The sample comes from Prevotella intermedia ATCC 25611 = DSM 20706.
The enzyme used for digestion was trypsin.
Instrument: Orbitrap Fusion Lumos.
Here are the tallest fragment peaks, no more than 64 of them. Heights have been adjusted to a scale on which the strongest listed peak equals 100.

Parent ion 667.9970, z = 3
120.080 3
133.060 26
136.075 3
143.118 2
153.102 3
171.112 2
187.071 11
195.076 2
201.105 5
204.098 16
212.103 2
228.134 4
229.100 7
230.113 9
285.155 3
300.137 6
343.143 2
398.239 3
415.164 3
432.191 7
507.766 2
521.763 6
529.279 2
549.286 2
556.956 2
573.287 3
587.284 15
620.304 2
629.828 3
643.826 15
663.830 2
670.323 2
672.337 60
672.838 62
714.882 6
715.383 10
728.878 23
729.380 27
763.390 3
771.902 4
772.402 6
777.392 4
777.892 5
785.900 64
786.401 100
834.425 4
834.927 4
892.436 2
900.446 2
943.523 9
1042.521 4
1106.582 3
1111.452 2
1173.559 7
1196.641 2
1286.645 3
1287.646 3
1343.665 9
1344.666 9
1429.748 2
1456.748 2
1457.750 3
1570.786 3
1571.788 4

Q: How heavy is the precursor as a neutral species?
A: 2000.969 Da. Working: subtract the proton mass 1.00728 from the m/z, then multiply by 3.

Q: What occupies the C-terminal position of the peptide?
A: Asparagine (N)

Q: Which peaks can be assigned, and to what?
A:
- 133.06: y1
- 204.10: y2
- 432.19: y4
- 1042.52: b8
- 521.76: b8 2+
- 1173.56: b9
- 587.28: b9 2+
- 1286.65: b10
- 643.83: b10 2+
- 1343.67: b11
- 672.34: b11 2+
- 1456.75: b12
- 728.88: b12 2+
- 1570.79: b13
- 785.90: b13 2+
- 834.43: b14 2+
- 187.07: y2-NH3
- 415.16: y4-NH3
- 777.39: b13-NH3 2+
- 143.12: int LG-CO
- 171.11: int LG
- 201.11: int PM-CO
- 212.10: int NP
- 228.13: int IN
- 229.10: int PM
- 285.16: int GIN
- 300.14: int PMA
- 343.14: int NPM
- 398.24: int LGIN
- 120.08: F immonium
- 136.08: Y immonium
- 672.84: b11 2+ iso1
- 729.38: b12 2+ iso1
- 777.89: b13-NH3 2+ iso1
- 786.40: b13 2+ iso1
- 834.93: b14 2+ iso1
- 1287.65: b10 iso1
- 1344.67: b11 iso1
- 1457.75: b12 iso1
- 1571.79: b13 iso1

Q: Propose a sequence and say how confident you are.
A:
  FNNHRPYLMLGINPMAN, confident

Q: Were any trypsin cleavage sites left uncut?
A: Missed sites: 0.

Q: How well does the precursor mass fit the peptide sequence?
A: Calculated m/z: 667.9977; error: -1.1 ppm.

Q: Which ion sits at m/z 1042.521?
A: The peak at m/z 1042.521 belongs to b8, i.e. the first 8 residues (FNNHRPYL), charge 1+.